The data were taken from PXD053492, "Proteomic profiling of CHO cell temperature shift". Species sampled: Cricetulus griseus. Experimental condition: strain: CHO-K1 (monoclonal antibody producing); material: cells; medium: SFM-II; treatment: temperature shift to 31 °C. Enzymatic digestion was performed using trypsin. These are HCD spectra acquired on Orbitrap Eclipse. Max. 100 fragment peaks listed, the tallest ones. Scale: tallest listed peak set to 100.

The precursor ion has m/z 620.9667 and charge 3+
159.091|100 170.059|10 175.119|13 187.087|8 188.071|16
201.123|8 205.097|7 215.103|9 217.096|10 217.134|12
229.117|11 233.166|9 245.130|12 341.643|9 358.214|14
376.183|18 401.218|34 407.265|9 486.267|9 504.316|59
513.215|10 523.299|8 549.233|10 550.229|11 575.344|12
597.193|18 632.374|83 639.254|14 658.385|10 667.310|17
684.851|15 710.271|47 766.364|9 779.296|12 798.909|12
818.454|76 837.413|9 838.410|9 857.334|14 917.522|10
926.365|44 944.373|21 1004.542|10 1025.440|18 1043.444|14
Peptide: GDHGDDLFSVWGAPFLK
Conf.: confident, 99%
Other candidates: none in contention
Formula: C87H121N21O25
Calculated mass: 1859.8842 Da
Precursor mass error: -3.2 ppm
Intensity explained: 71%
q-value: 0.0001
Neutral mass: 1859.878 Da
Residues the ladder does not order: G1-D6, F15-K17
Peak identities:
imm(W) 159.091
internal DL-28 201.123
internal DL 229.117
internal PFL 358.214
internal DLF 376.183
y7-17(2+) 401.218
y3 407.265
y4 504.316
b10-18(2+) 513.215
y5 575.344
b6 597.193
y6 632.374
b7 710.271
y7 818.454
b8 857.334
y8 917.522
b9-18 926.365
b9 944.373
y9 1004.542
b10-18 1025.440
b10 1043.444